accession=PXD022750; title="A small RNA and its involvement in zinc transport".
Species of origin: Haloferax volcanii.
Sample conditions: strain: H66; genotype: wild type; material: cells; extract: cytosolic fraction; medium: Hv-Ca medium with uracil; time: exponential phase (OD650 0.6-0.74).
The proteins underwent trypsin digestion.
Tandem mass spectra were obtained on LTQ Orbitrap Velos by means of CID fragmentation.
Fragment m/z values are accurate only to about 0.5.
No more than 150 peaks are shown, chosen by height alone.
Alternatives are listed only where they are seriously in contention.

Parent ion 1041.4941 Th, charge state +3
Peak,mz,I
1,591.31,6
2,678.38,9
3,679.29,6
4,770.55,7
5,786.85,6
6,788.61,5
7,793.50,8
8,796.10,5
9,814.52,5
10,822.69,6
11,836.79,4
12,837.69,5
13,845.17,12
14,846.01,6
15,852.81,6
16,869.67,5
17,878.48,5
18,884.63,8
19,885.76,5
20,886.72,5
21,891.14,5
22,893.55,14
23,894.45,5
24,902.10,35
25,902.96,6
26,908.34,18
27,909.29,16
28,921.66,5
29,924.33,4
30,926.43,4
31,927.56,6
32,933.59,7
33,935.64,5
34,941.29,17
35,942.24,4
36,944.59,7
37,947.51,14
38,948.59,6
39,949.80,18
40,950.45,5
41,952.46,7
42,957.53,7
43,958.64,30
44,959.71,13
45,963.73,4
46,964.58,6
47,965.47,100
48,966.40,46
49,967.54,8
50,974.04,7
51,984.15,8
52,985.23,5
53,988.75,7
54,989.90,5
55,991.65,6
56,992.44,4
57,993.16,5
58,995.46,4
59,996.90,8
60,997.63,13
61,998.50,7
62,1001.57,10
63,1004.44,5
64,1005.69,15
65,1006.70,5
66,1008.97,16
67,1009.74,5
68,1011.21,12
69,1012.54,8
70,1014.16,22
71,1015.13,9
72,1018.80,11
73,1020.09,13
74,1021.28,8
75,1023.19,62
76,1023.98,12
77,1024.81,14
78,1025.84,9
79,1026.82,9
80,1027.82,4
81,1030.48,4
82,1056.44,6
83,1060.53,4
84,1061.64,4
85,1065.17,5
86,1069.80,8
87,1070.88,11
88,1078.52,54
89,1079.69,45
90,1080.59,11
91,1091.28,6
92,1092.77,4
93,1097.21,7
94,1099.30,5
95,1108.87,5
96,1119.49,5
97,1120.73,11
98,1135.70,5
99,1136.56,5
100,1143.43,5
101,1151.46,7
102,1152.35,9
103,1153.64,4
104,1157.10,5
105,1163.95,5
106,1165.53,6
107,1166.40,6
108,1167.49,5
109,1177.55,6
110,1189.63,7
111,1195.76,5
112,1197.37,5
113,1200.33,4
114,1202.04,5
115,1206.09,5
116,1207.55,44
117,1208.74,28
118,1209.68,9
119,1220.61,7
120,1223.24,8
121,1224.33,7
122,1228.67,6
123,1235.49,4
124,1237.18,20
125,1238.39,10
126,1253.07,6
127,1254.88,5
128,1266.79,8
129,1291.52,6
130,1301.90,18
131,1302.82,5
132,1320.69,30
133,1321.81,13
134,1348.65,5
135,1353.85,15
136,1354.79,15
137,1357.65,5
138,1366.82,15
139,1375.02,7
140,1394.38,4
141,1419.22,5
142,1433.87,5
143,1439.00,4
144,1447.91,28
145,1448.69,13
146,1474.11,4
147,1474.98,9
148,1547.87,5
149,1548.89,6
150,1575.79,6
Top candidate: VEYEEGNYHVGGLQNLLELGDDSSESLR
How sure: 0.99
Theoretical neutral mass: 3121.4476 Da
Backbone bonds with an ion: 14 of 27
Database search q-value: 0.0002
Organism: Haloferax volcanii
Order not fixed by the main ion series: V1-E2, Y3-E5, G6-H9, G11-Q14, N15-L16, S24-L27
Fragment annotation: 591.31 = y5; 678.38 = y6; 793.50 = y7; 902.10 = b16 2+; 908.34 = y8; 958.64 = b17 2+; 965.47 = y9; 966.40 = y9 isotope; 1001.57 = y19 2+; 1014.16 = b18-H2O 2+; 1023.19 = b18 2+; 1060.53 = y10-H2O; 1078.52 = y10; 1207.55 = y11; 1220.61 = b10; 1237.18 = y23 2+; 1320.69 = y12; 1321.81 = y12 isotope; 1447.91 = y26 2+; 1474.98 = b27 2+; 1547.87 = y14; 1575.79 = b14